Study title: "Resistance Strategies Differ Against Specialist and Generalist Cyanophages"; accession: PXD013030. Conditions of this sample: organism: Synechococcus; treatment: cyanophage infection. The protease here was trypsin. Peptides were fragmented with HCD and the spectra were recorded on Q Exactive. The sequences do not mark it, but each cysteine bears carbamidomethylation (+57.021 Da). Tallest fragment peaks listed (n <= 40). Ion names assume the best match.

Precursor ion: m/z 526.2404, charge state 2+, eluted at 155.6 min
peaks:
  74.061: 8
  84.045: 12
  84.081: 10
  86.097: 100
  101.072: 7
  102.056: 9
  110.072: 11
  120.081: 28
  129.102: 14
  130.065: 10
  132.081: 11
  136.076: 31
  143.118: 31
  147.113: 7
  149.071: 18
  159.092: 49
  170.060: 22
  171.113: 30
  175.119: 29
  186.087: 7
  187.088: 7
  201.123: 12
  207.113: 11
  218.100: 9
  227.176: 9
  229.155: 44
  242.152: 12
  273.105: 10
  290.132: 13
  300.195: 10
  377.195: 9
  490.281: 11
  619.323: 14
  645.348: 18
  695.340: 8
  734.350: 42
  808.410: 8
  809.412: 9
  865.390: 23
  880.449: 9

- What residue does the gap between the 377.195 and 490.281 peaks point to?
  Gap: 113.086 | Match: leucine or isoleucine (L/I) | Residue mass: 113.084

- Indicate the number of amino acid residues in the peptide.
  Peptide length = 8 residues.

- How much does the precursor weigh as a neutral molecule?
  1050.466 Da, i.e. (m/z − 1.00728) × 2.

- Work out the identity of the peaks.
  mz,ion
175.119,y1 +R
377.195,y3 +MA
490.281,y4 +L
619.323,y5 +E
734.350,y6 +D
865.390,y7 +M
290.132,a2
84.045,immonium E-H2O
86.097,immonium L/I
102.056,immonium E
159.092,immonium W

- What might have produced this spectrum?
  WMDELMAR, probability 99%